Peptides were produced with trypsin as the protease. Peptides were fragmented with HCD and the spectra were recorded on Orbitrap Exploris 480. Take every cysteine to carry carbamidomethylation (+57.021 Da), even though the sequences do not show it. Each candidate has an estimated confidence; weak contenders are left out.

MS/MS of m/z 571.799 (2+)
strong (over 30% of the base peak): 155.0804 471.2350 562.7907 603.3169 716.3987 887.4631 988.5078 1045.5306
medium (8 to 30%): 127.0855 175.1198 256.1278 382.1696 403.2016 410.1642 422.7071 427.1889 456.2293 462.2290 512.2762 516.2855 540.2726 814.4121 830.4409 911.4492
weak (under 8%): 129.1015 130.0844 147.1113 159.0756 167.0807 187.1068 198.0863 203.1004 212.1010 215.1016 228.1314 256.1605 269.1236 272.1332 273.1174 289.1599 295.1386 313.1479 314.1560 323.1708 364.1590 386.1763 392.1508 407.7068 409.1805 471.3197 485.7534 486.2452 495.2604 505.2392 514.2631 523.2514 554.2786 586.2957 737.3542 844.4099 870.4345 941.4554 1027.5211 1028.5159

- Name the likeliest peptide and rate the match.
  PGTGNISINNR
Estimated confidence: very high, 99%

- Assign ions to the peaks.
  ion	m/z
a2	127.09
b2	155.08
int GT	159.08
y1	175.12
a3	228.13
b3	256.13
y2-17	272.13
int TGN	273.12
y2	289.16
b4-18	295.14
b4	313.15
y3-17	386.18
y3	403.20
b5-18	409.18
b5-17	410.16
b5	427.19
y9-18^2	485.75
y9-17^2	486.25
a6	512.28
y10-18^2	514.26
y4	516.29
b6-17	523.25
b6	540.27
parent-18^2	562.79
y5-17	586.30
y5	603.32
y6	716.40
y7	830.44
y8-17	870.43
y8	887.46
y9	988.51
y10-18	1027.52
y10-18 isotope	1028.52
y10	1045.53

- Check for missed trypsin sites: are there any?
  Count: 0.

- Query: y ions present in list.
  y1, y2, y3, y4, y5, y6, y7, y8, y9 and y10.

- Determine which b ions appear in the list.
  b2, b3, b4, b5 and b6.

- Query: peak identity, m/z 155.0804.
  Ion: b2. m/z: 155.0804. Corresponds to the first 2 residues (PG), charge 1+.